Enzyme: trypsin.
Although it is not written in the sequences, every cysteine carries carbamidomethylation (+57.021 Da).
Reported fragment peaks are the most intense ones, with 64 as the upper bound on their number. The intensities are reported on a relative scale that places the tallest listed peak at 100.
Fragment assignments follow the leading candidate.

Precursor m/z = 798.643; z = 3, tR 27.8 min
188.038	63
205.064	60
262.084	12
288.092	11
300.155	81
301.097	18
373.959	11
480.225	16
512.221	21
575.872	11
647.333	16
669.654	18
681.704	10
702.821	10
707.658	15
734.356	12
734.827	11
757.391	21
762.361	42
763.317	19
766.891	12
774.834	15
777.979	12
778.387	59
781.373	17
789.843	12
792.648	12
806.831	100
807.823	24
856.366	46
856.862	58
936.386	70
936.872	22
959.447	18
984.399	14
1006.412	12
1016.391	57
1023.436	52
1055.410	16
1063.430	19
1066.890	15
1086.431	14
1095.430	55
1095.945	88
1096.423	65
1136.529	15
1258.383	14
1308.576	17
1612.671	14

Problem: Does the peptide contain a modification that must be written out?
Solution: Affirmative: oxidation on M2 and oxidation on M15.

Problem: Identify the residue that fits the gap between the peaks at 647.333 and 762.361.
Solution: Spacing 115.028 -> aspartate (D), residue mass 115.027.

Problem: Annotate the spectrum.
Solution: 647.333 y5, 762.361 y6, 1023.436 y8, 512.221 y8++, 1136.529 y9, 1308.576 y11, 763.317 y13++, 1612.671 y14, 806.831 y14++, 856.366 y15++, 936.386 y16++, 1016.391 y17++, 1095.430 y19++, 205.064 b2, 262.084 b3, 1258.383 b12, 959.447 y8-CH4SO, 1006.412 y8-NH3, 480.225 y8-CH4SO++, 774.834 y14-CH4SO++, 984.399 y17-CH4SO++, 1063.430 y19-CH4SO++, 1086.431 y19-H2O++, 792.648 parent-H2O+++, 856.862 y15++ M+1

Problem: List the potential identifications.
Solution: GM[Oxidation]GTCCVSGCGDINM[Oxidation]DEENKK 99%

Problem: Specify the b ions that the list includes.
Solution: b2, b3 and b12.

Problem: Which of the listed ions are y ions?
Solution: y5, y6, y8, y9, y11, y13, y14, y15, y16, y17 and y19.

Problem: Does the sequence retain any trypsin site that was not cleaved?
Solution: 1, after K20.

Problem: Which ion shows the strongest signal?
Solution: m/z 806.831 represents y14++, namely the last 14 residues (SGCGDINMDEENKK), charge 2+.